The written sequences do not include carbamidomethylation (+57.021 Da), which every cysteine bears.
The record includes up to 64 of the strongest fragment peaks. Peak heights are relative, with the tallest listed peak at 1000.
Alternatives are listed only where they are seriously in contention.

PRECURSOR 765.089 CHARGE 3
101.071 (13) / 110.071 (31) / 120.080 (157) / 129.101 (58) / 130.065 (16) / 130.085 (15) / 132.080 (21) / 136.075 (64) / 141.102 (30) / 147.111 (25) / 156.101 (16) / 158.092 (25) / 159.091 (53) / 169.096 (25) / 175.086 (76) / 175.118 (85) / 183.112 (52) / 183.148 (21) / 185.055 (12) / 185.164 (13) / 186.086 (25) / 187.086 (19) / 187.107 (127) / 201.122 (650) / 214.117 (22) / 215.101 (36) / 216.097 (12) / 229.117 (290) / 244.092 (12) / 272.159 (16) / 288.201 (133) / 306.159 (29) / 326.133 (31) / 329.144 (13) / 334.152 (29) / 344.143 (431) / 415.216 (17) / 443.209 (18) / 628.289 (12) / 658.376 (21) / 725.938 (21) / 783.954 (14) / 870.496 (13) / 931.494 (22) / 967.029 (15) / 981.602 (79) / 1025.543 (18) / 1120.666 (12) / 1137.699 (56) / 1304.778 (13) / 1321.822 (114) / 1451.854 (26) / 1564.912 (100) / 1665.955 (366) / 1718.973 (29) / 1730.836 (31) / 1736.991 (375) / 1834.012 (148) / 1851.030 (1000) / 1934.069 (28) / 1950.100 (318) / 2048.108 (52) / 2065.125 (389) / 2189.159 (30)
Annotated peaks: 175.118 y1 +R, 288.201 y2 +I, 981.602 y8, 1137.699 y9 +R, 1321.822 y11 +AI, 725.938 y12^2 +E, 1564.912 y13 +N, 1665.955 y14 +T, 1736.991 y15 +A, 1851.030 y16 +N, 1950.100 y17 +V, 2065.125 y18 +D, 229.117 b2 +DL, 344.143 b3 +D, 443.209 b4 +V, 628.289 b6 +NA, 158.092 y1-NH3, 1120.666 y9-NH3, 1718.973 y15-H2O, 1834.012 y16-NH3, 2048.108 y18-NH3, 326.133 b3-H2O, 201.122 a2, 415.216 a4, 186.086 internal NA, 187.107 internal DV-CO, 214.117 internal VN, 215.101 internal DV, 216.097 internal TN, 244.092 internal NE, 329.144 internal DVN, 101.071 immonium Q
Peptide candidates: {"DLDVNATNEAIRPLILQEIR": "99%"}
Modifications: none
Molecular formula: C99H169N29O33
Calculated monoisotopic mass: 2292.2438 Da
Bonds covered: 12 of 19
Measured neutral mass: 2292.245 Da

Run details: Peptides were generated by digestion with trypsin. Acquisition was done on Q Exactive. Fragment m/z values are singly charged equivalents where a charge could be assigned, and as recorded otherwise.